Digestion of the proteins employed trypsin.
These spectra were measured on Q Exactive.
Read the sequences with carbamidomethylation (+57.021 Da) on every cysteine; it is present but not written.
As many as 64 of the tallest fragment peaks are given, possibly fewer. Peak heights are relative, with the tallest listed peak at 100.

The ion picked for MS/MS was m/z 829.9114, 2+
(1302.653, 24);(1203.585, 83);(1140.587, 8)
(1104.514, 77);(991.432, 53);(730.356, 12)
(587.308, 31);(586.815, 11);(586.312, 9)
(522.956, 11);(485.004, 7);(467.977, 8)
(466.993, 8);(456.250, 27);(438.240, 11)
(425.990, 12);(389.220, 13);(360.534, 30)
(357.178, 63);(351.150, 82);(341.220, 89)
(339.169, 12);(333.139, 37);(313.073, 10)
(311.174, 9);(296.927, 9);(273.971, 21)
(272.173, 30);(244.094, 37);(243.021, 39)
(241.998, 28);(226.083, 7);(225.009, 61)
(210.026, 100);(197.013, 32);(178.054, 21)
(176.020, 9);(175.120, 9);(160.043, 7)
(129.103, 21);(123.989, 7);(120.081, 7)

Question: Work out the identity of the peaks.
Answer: 175.120 -> y1, 272.173 -> y2, 730.356 -> y7, 991.432 -> y9, 1104.514 -> y10, 1203.585 -> y11, 1302.653 -> y12, 244.094 -> b2, 357.178 -> b3, 456.250 -> b4, 226.083 -> b2-H2O, 339.169 -> b3-H2O, 438.240 -> b4-H2O

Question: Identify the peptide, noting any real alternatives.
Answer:
1. ENLVVICTGSQGEPR [99%]

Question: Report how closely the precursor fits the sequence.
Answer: The m/z should be 829.9120 in theory, so the error is -0.7 ppm.

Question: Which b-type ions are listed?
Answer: b2, b3 and b4.

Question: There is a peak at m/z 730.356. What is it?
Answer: Peak at m/z 730.356, assigned y7: the last 7 residues (GSQGEPR), charge 1+.